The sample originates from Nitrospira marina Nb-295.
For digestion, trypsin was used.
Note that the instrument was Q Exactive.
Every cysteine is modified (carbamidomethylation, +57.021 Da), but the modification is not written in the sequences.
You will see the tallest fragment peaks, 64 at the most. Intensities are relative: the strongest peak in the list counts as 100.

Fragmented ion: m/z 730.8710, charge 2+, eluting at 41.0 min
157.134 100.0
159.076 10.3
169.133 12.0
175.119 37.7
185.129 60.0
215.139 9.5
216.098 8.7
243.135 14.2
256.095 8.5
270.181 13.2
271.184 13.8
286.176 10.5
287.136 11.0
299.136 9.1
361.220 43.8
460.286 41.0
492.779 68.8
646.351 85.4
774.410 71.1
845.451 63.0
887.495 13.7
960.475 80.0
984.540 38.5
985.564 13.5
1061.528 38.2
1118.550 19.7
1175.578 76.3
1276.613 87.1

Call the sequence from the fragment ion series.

The precursor is at m/z 730.8710, its charge is 2+, and its neutral mass is 1459.727 Da.

y series, reading in from the C-terminus, initial value water plus a proton (19.018):
y1 175.119: +156.101 = R
y3 361.220: +186.101 = a gap that may be S + V (this step gives no order)
y4 460.286: +99.066 = V
y ion 646.351: +186.065 = a gap that may be W, or A + D, or E + G (this step gives no order)
y ion 774.410: +128.059 = Q
y ion 845.451: +71.041 = A
y ion 960.475: +115.024 = D
y ion 1061.528: +101.053 = T
y ion 1118.550: +57.022 = G
y ion 1175.578: +57.028 = G
y ion 1276.613: +101.035 = T
Final y -> MH+: 184.12 = a gap that may be A + L/I (this step gives no order)

With a proton (1.007) as the starting point, the b ladder from the N-terminus reads:
b2 185.129: +184.122 = a gap that may be A + L/I (this step gives no order)
b3 286.176: +101.047 = T

Reading, N- to C-terminus: {184.122}TGGTDAQ{186.065}V{186.101}R (unresolved stretches are given as masses).

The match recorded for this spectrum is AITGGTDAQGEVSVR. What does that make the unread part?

184.122 = AI (calculated 184.121)
186.065 = GE (calculated 186.064)
186.101 = SV (calculated 186.100)
Total: 1459.727 Da calculated, 1459.727 Da from the precursor.

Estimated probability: 99%
Interpreted peaks: 157.134 a2, 1276.613 y13, 646.351 y6, 960.475 y9, 1175.578 y12, 774.410 y7, 845.451 y8, 185.129 b2, 361.220 y3, 460.286 y4, 1061.528 y10, 175.119 y1, 1118.550 y11, 286.176 b3, 159.076 int TG, 215.139 int IT, 216.098 int TGG